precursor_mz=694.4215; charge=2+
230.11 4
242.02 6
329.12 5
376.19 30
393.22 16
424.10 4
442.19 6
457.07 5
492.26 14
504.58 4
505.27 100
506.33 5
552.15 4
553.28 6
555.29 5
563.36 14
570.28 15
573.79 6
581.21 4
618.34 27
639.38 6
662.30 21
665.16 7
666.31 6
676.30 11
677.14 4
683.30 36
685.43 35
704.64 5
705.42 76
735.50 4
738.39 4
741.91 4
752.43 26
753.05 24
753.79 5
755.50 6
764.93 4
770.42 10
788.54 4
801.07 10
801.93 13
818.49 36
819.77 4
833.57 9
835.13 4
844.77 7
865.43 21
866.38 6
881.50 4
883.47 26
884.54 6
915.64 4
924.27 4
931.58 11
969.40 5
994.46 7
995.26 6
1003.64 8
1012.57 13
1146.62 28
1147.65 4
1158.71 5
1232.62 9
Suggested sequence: LQSQLLSLEK(tmt)
Est. probability: 50%
Other candidates: LQSQLLSIEK(tmt) (prob. 50%)
The I/L forms fit the peaks equally well.
Peak labels (best match): 505.27 [y2+], 705.42 [y4+], 818.49 [y5+], 683.30 [b6+], 685.43 [precursor-H2O++], 376.19 [y1+], 1146.62 [y8+], 618.34 [y3+], 883.47 [b8+], 752.43 [b7-H2O+], 865.43 [b8-H2O+], 570.28 [b5+], 1012.57 [b9+], 931.58 [y6+], 770.42 [b7+], 994.46 [b9-H2O+], 553.28 [b5-NH3+], 884.54 [b8+ M+1], 573.79 [y8++], 242.02 [b2+], 506.33 [y2+ M+1], 329.12 [b3+], 1147.65 [y8+ M+1]

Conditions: organism=Homo sapiens. enzyme=trypsin. The instrument was Orbitrap Fusion, and the fragmentation method was CID. Fragment m/z values are accurate only to about 0.5.